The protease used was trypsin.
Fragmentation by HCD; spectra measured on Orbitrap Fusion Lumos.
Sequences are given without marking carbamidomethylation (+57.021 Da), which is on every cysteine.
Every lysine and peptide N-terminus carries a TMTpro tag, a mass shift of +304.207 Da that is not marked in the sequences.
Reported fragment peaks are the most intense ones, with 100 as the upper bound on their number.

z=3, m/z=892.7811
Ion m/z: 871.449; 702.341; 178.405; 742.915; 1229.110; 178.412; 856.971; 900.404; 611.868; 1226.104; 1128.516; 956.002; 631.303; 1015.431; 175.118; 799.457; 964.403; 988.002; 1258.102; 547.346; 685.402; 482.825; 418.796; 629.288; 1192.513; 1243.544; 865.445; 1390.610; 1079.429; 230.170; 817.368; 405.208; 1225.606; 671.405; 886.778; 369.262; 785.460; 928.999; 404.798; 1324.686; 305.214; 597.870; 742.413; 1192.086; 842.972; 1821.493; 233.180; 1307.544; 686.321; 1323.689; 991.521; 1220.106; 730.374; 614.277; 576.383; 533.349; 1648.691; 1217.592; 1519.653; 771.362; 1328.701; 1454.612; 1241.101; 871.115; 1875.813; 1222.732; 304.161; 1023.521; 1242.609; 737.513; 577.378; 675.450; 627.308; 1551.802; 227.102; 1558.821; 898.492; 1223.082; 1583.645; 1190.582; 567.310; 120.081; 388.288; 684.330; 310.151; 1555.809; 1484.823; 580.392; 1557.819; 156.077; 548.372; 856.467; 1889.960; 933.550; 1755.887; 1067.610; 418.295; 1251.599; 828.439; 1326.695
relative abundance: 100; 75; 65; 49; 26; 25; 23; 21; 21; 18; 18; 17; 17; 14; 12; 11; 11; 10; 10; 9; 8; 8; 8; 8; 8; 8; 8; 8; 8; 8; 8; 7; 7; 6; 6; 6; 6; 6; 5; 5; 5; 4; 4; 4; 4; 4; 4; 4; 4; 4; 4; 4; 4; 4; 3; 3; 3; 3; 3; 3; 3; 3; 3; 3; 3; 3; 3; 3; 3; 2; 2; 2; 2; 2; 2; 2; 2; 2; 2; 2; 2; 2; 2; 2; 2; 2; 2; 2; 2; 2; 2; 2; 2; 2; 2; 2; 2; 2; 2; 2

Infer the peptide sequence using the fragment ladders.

Given a precursor m/z of 892.7811 and a charge of 3+, the neutral mass equals 2675.321 Da.

y ions: C-terminus first, starting mass water plus a proton (19.018):
y1 175.118: +156.100 = R
y2 304.161: +129.043 = E
y3 405.208: +101.047 = T
y5 631.303: +226.095 = possibly E + P (order not shown)
y6 702.341: +71.038 = A
y7 817.368: +115.027 = D
y8 964.403: +147.035 = M(+15.99)
y9 1079.429: +115.026 = D
y10 1192.513: +113.084 = L/I
y11 1307.544: +115.031 = D
y12 1454.612: +147.068 = F
y13 1583.645: +129.033 = E
Interval from the last y ion to the full peptide (MH+): 1092.68 = an open gap

b fragments, read from the N-terminus, starting with one proton (1.007):
b1 737.513: +736.506 = K(+304.21) with the terminal +304.21
b? 1222.732: +485.219 = an open gap
b? 1484.823: +262.091 = possibly D + F, or M + M (order not shown)

The complement of y 1583.645 lies 356.18 from b 737.513: an open gap

Reading, N- to C-terminus: K{356.18}EFDLDM[+15.9949]DA{226.095}TER (unresolved stretches are given as masses). L = Leu or Ile.

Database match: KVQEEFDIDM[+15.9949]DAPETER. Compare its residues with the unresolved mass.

VQE accounts for the 356.18 gap (calc. 356.170).
PE accounts for the 226.095 gap (calc. 226.095).
Its calculated mass is 2675.325 Da, and the precursor gives 2675.321.

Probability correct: 99%
Annotation:
immonium F 120.081
y1 175.118
y2 304.161
cleaved tag 305.214
b1 2+ 369.262
y3 405.208
b2 2+ 418.796
b3 2+ 482.825
b4 2+ 547.346
b5 2+ 611.868
y5-NH3 614.277
y5 631.303
y6-H2O 684.330
b6 2+ 685.402
y6 702.341
b1 737.513
b7 2+ 742.915
b8 2+ 799.457
y7 817.368
b9 2+ 856.971
p-CH4SO 3+ 871.449
p-H2O 3+ 886.778
y8-CH4SO 900.404
y8 964.403
b11 2+ 988.002
y9-CH4SO 1015.431
b12 2+ 1023.521
y9 1079.429
y10-CH4SO 1128.516
y10 1192.513
b5 1222.732
b16-H2O 2+ 1242.609
y11-CH4SO 1243.544
y11 1307.544
y12-CH4SO 1390.610
y12 1454.612
b7 1484.823
y13-CH4SO 1519.653
y13 1583.645
y14-CH4SO 1648.691
y16-CH4SO 1875.813